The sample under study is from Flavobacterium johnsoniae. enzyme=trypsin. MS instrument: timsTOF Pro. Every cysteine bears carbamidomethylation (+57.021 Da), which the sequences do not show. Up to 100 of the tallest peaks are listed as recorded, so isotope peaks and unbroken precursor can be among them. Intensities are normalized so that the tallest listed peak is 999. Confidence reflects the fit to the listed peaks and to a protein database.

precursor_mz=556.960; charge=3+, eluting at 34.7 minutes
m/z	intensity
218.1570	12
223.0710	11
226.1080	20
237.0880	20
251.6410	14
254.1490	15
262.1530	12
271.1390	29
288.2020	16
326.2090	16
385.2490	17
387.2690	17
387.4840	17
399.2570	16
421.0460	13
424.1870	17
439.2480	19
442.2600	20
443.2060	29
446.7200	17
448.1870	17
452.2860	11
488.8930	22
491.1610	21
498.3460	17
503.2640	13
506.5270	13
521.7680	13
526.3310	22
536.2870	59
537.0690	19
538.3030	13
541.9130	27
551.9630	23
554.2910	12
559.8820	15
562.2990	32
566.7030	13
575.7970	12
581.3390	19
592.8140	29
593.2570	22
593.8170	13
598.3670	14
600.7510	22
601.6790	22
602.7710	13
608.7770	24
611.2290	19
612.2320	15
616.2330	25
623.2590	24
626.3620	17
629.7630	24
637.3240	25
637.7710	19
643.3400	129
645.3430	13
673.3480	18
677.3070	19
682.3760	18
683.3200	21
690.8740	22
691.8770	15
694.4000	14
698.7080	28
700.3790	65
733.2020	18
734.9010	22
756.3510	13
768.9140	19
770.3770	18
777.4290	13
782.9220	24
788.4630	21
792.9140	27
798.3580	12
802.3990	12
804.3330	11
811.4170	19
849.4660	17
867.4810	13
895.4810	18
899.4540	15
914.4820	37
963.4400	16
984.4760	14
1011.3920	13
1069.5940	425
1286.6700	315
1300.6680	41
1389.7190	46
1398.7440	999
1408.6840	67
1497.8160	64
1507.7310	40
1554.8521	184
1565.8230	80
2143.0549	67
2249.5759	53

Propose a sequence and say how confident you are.
NGVITDWREPNVIR
Probability: 0.90
Also possible: none close

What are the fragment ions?
271.1390 b3; 288.2020 y2; 387.2690 y3; 442.2600 y7++; 575.7970 b10-H2O++; 581.3390 y5-NH3; 592.8140 y9++; 598.3670 y5; 643.3400 y10++; 690.8740 y11-H2O++; 768.9140 y13-H2O++; 1069.5940 y8; 1398.7440 y11; 1497.8160 y12; 1554.8521 y13

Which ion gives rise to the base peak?
The peak at m/z 1398.7440 is the ion y11, which here means the last 11 residues (ITDWREPNVIR), charge 1+.

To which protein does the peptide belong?
Kynureninase (kynU, A5FMM4), residues 385 to 398.

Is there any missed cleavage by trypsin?
1, located after R8.